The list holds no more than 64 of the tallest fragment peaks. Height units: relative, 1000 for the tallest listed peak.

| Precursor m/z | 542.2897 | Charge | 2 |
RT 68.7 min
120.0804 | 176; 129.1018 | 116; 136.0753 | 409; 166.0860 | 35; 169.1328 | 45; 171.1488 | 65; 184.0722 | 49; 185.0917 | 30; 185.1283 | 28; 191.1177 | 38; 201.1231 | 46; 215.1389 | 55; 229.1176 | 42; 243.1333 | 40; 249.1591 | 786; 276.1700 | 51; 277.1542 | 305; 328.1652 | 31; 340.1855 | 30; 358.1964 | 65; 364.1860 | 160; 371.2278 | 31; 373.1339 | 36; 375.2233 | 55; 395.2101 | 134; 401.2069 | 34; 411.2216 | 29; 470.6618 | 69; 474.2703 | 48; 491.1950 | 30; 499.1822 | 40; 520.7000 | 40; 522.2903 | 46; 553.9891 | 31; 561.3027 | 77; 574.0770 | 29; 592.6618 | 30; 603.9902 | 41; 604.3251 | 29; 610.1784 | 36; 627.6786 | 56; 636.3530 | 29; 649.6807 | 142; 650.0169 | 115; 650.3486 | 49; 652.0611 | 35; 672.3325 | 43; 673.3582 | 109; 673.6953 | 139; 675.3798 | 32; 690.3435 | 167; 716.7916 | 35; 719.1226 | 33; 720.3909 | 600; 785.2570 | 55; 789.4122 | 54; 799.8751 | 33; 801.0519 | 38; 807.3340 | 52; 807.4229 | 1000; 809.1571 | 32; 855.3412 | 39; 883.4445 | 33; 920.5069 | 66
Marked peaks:
807.4229  y7+
249.1591  a2+
720.3909  y6+
136.0753  immonium Y
277.1542  b2+
120.0804  immonium F
364.1860  b3+
395.2101  y7-H2O++
920.5069  y8+
358.1964  y3-NH3+
375.2233  y3+
789.4122  y7-H2O+
276.1700  int FK
474.2703  int PTFK
522.2903  y4+
201.1231  int LS
229.1176  y2-H2O+
185.0917  int SP
Interpretation: YLSPTFKEV - 99%
PTMs: none; Error: +0.0 ppm; Explained intensity: 63%; From protein: UDP-glucose:glycoprotein glucosyltransferase 2 (UGGT2, Q9NYU1); Location: 1269-1277; Organism: Homo sapiens; Measured neutral mass: 1082.565 Da; Order not shown by the fragments: P4-T5, K7-V9

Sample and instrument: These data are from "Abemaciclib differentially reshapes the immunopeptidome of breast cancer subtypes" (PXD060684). In terms of species, the sample is from Homo sapiens. Sample details: strain: CAMA-1; material: cell line; health: breast adenocarcinoma (HR+); treatment: abemaciclib. No protease was added before measurement. Run on LTQ FT.